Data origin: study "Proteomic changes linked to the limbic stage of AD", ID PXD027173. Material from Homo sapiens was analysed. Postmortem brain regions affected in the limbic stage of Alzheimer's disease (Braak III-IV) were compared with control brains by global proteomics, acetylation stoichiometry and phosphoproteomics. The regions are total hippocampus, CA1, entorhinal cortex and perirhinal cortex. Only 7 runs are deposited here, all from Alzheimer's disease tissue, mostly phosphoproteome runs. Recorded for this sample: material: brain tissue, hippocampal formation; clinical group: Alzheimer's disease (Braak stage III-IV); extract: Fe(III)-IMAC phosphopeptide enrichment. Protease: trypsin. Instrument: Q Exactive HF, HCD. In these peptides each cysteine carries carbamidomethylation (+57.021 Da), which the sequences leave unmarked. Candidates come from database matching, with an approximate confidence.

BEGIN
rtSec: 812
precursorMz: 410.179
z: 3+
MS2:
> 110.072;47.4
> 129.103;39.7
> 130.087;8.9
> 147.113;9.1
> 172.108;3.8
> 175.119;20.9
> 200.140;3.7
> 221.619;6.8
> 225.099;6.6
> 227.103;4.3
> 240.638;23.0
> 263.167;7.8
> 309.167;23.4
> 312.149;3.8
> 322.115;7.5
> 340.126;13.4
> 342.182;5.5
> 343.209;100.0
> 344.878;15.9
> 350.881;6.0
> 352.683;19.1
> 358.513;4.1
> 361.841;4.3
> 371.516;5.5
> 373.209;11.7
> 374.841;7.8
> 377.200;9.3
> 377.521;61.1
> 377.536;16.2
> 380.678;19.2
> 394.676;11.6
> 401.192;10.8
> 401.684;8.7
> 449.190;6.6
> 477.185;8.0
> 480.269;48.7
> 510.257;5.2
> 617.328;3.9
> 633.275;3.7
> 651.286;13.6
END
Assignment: GS[Phospho]GKDSHHPAR, 0.80; alternatively GSGKDS[Phospho]HHPAR, 0.15
Source protein: Myelin basic protein (MBP, P02686)
Organism: Homo sapiens
Interpreted peaks (top candidate): 343.209 y3; 377.521 prec-98^3; 480.269 y4; 110.072 imm H; 309.167 y5^2; 240.638 y4^2; 175.119 y1; 352.683 y6^2; 651.286 b7-98; 340.126 internal DSH; 394.676 b8-98^2; 401.192 y7-18^2; 401.684 y7-17^2; 477.185 internal DSHH; 322.115 internal DSH-18; 225.099 internal SH; 617.328 y5; 172.108 y3^2